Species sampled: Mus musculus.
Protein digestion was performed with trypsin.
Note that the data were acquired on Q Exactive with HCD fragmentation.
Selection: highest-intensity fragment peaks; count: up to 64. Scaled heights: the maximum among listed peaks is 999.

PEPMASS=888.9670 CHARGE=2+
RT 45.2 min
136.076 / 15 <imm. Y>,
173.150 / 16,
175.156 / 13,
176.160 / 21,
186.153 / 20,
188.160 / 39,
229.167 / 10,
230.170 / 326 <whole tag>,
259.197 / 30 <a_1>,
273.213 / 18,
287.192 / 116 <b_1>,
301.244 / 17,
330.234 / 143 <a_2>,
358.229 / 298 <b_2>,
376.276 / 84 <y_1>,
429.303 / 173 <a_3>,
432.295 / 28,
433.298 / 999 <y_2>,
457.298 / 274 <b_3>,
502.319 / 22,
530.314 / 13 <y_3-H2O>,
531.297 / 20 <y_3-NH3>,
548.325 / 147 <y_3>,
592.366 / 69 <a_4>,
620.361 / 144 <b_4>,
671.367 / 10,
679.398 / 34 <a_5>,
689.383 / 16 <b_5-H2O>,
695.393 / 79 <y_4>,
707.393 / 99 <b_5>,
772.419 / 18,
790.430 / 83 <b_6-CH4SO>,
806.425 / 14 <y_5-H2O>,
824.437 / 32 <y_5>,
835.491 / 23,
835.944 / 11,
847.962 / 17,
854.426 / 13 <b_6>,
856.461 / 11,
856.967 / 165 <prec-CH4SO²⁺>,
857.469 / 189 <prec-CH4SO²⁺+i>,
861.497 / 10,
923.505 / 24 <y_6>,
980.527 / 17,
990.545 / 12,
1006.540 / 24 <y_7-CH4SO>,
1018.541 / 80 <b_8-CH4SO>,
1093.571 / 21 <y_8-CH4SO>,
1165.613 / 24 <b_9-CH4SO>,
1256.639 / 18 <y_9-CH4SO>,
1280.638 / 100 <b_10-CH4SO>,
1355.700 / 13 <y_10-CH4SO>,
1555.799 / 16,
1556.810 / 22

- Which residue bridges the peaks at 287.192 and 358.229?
  The residue matching the gap of 71.037 is alanine (A), residue mass 71.037.

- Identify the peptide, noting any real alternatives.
  [TMT6plex]-GAVYSM[Oxidation]VEFN[Deamidated]GK[TMT6plex] [99%]

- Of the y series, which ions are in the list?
  y1, y2, y3, y4, y5 and y6.

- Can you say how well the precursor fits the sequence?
  We calculate m/z 888.9658, so the error is +1.4 ppm.

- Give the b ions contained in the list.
  b1, b2, b3, b4, b5 and b6.

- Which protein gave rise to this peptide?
  DNA damage-binding protein 1 (Ddb1, Q3U1J4), residues 868 to 879.